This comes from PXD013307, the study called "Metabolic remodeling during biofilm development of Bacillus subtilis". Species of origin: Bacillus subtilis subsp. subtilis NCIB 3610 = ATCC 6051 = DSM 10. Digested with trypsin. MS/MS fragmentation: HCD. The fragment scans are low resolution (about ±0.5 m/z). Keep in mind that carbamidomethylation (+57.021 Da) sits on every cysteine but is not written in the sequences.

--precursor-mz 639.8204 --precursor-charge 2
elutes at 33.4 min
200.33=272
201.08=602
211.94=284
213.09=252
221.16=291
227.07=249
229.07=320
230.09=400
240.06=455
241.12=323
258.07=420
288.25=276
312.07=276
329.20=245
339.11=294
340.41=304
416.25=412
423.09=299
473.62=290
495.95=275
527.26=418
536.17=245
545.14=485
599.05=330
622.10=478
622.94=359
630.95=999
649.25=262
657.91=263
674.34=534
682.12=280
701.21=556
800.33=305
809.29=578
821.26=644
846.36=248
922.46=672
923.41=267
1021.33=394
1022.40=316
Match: QEVTFEEGIAR (99%)
Modified residues: none
Chemical formula: C55H87N15O20
Calculated mass: 1277.6252 Da
Matched intensity: 45%
Cleavages seen: 6 of 10
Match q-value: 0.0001
Observed mass: 1277.626 Da
Order taken from the database: Q1-E2, G8-R11
Peak labels:
630.95 prec-H2O^2
922.46 y8
821.26 y7
674.34 y6
545.14 y5
240.06 b2-H2O
258.07 b2
416.25 y4
230.09 a2
1021.33 y9
1022.40 y9+i
339.11 b3-H2O
923.41 y8+i
846.36 b7-NH3
329.20 a3